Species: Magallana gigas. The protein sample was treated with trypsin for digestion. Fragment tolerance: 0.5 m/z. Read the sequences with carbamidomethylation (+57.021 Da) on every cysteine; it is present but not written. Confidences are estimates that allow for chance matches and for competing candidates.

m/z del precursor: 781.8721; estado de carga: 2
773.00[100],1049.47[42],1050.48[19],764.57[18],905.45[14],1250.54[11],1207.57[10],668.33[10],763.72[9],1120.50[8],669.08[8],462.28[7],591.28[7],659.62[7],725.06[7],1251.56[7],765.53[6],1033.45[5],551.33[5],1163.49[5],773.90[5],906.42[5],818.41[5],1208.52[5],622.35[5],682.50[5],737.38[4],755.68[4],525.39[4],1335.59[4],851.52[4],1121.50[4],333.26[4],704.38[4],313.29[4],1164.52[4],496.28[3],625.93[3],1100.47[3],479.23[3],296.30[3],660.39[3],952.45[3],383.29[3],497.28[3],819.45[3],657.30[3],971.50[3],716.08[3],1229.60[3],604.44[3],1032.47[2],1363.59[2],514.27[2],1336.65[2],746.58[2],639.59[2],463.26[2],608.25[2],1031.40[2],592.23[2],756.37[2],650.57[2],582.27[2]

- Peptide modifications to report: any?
  Negative.

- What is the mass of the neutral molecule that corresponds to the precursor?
  From (m/z − 1.00728) × 2 we get 1561.730 Da.

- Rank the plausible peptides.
  QAISNPTNDAFQEK
Posterior probability: 99%

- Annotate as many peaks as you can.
  313.29 = b3, 383.29 = b4-NH3, 496.28 = b5-H2O, 514.27 = b5, 525.39 = y9²⁺, 551.33 = y4, 622.35 = y5, 625.93 = y11²⁺, 682.50 = y12²⁺, 737.38 = y6, 773.00 = prec-H2O²⁺, 952.45 = y8, 1031.40 = y9-H2O, 1032.47 = y9-NH3, 1049.47 = y9, 1050.48 = y9 13C, 1163.49 = y10, 1164.52 = y10 13C, 1250.54 = y11, 1251.56 = y11 13C, 1363.59 = y12

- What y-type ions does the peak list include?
  y4, y5, y6, y8, y9, y10, y11 and y12.

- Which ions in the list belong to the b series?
  b3 and b5.